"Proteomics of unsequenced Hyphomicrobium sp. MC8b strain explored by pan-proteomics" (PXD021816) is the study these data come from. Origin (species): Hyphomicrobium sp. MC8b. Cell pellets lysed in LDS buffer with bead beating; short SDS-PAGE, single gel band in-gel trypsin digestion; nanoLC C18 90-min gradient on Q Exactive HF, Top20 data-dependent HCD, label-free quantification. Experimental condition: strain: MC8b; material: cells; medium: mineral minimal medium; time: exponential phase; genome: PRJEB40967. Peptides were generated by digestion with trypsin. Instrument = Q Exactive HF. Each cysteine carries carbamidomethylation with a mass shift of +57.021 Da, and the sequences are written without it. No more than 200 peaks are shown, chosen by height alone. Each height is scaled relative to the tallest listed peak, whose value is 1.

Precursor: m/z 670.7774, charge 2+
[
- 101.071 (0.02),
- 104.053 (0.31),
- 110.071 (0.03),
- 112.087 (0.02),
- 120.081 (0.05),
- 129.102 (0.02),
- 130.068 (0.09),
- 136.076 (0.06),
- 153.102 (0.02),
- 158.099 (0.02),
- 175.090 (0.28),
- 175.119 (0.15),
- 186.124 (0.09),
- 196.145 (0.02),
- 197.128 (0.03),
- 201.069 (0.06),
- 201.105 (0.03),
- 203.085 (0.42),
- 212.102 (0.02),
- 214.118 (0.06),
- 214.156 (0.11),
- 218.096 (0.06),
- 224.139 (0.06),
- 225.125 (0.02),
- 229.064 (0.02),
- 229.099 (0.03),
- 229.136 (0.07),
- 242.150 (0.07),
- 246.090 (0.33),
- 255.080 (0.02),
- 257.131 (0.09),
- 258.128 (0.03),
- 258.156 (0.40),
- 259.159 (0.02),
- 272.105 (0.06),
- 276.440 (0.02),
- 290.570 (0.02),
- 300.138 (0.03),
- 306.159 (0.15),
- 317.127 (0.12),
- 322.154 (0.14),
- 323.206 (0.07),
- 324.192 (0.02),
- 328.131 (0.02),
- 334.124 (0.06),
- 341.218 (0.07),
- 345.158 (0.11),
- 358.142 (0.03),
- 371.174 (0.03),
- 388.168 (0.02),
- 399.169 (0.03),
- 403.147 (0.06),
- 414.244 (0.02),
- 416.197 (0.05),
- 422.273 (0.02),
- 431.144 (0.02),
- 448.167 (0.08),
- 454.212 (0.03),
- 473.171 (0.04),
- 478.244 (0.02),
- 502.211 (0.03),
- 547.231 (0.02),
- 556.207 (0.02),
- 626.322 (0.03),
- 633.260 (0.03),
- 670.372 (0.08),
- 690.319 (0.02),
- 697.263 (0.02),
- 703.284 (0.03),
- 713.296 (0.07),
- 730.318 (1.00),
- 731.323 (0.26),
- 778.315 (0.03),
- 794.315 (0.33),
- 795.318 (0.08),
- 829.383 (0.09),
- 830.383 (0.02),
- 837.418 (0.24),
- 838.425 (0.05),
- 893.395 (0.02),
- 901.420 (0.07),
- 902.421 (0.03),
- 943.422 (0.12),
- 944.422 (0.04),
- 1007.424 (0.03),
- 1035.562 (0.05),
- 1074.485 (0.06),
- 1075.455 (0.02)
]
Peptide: MAMNVPM(+15.99)EDMR
P(correct): 0.55
Alternative assignments: MAMNVPMEDM(+15.99)R (0.40)
The peaks do not settle the modification site.
Protein match: Serine--glyoxylate aminotransferase (SAMN04488557_3114, A0A1I7NRR5)
Residues: 21-31
Observed mass: 1339.540 Da
Assigned peaks for the leading candidate:
  175.12 y1
  306.16 y2
  697.26 y5
  794.32 y6
  1007.42 y8
  203.09 b2
  334.12 b3
  448.17 b4
  547.23 b5
  730.32 y6-CH4SO
  829.38 y7-CH4SO
  943.42 y8-CH4SO
  431.14 b4-NH3
  175.09 a2
  317.13 AMN internal
  345.16 MNV internal
  416.20 AMNV internal
  104.05 imm M
  112.09 imm R-NH3
  731.32 y6-CH4SO isotope
  795.32 y6 isotope
  830.38 y7-CH4SO isotope
  944.42 y8-CH4SO isotope